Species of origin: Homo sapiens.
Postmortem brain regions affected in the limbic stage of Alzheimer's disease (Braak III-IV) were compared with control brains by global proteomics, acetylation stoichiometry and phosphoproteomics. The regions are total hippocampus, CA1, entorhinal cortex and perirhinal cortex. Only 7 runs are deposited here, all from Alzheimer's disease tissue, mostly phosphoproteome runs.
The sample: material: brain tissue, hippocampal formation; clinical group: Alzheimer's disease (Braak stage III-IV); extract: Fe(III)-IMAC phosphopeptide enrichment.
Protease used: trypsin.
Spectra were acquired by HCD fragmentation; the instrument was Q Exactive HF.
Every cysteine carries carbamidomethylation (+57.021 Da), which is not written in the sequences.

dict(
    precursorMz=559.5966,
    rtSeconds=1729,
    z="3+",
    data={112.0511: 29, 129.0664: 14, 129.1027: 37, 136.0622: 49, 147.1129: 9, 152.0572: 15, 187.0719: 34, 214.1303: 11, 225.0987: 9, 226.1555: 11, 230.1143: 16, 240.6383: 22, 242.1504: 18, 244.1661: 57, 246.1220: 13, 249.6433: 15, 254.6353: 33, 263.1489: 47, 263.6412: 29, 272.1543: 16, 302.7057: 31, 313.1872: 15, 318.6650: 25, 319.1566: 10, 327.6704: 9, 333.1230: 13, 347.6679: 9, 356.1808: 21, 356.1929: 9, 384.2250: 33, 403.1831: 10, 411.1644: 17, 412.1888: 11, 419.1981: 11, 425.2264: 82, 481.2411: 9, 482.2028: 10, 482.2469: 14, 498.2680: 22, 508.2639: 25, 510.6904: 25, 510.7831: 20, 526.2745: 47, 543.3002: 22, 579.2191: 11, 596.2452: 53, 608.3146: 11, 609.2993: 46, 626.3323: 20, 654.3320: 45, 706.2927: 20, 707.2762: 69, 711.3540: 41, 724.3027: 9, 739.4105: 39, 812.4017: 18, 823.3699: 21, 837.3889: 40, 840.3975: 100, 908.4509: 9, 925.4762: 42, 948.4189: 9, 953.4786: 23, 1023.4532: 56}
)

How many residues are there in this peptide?
15 amino acid residues.

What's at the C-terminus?
Lysine [K].

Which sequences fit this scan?
RGPNTQGELQNAS[+79.9663]PK (confident, 99%)

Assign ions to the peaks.
m/z 147.1129: y1 +K
m/z 244.1661: y2 +P
m/z 411.1644: y3 +S[+79.9663]
m/z 482.2028: y4 +A
m/z 596.2452: y5 +N
m/z 724.3027: y6 +Q
m/z 837.3889: y7 +L
m/z 419.1981: y7++
m/z 1023.4532: y9 +GE
m/z 214.1303: b2 +RG
m/z 425.2264: b4 +PN
m/z 526.2745: b5 +T
m/z 263.6412: b5++
m/z 654.3320: b6 +Q
m/z 327.6704: b6++
m/z 711.3540: b7 +G
m/z 356.1808: b7++
m/z 840.3975: b8 +E
m/z 953.4786: b9 +L
m/z 129.1027: y1-H2O
m/z 226.1555: y2-H2O
m/z 313.1872: y3-H3PO4
m/z 384.2250: y4-H3PO4
m/z 498.2680: y5-H3PO4
m/z 579.2191: y5-NH3
m/z 626.3323: y6-H3PO4
m/z 706.2927: y6-H2O
m/z 707.2762: y6-NH3
m/z 739.4105: y7-H3PO4
m/z 948.4189: y8-H2O
m/z 925.4762: y9-H3PO4
m/z 508.2639: b5-H2O
m/z 254.6353: b5-H2O++
m/z 318.6650: b6-H2O++
m/z 319.1566: b6-NH3++
m/z 347.6679: b7-NH3++
m/z 823.3699: b8-NH3
m/z 412.1888: b8-NH3++
m/z 812.4017: a8
m/z 187.0719: GE internal
m/z 230.1143: TQ internal
m/z 242.1504: LQ internal
m/z 356.1929: LQN internal